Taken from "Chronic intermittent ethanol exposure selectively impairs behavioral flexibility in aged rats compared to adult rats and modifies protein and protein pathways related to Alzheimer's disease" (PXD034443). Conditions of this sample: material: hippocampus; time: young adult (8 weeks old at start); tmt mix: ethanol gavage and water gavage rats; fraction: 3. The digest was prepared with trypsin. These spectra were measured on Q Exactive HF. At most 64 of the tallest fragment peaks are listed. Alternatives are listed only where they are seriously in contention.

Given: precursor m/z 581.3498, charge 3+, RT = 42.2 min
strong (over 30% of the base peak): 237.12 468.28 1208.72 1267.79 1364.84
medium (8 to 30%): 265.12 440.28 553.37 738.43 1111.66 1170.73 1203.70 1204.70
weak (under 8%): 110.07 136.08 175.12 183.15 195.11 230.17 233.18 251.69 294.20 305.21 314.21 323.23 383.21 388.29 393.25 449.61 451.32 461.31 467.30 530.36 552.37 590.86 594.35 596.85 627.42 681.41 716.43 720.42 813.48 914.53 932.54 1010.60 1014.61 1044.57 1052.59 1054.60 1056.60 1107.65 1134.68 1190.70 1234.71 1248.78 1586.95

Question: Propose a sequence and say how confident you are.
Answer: TYIPPK[TMTpro]GETK[TMTpro]
Confidence in the match: 99%
Competing matches: n/a

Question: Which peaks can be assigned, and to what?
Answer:
136.08  imm(Y)
195.11  int(PP)
237.12  a(2)
265.12  b(2)
305.21  cleaved tag
451.32  y(1)
530.36  int(PK[TMTpro])
552.37  y(2)
627.42  int(PPK[TMTpro])
681.41  y(3)
716.43  int(PK[TMTpro]GE)
720.42  y(4)-H2O
738.43  y(4)
813.48  int(PPK[TMTpro]GE)
914.53  int(PPK[TMTpro]GET)
1170.73  y(5)
1267.79  y(6)
1364.84  y(7)

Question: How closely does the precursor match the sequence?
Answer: The calculated m/z is 581.3496, so the error is +0.3 ppm.

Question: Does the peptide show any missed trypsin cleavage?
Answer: 1, namely after K6.